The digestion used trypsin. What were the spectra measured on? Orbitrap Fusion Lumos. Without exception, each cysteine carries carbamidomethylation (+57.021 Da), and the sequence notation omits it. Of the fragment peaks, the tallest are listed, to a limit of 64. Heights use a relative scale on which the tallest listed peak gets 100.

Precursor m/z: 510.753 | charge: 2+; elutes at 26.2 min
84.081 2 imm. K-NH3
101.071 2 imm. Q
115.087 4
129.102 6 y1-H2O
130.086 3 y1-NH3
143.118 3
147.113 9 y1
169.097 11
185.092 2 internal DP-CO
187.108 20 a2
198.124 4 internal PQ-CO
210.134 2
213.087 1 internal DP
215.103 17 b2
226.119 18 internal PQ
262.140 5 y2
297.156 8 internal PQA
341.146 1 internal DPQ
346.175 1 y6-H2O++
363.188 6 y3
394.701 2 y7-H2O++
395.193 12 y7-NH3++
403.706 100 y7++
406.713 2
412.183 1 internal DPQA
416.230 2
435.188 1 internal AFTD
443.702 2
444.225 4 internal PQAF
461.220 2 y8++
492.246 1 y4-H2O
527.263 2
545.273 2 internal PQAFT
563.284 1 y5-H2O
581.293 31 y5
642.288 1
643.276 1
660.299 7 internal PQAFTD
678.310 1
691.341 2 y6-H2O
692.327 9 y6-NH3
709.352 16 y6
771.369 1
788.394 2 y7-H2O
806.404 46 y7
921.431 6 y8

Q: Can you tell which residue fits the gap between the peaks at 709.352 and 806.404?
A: gap=97.052; residue=proline (P); residue mass=97.053

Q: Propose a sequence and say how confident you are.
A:
- VDPQAFTDK (confidence 0.99)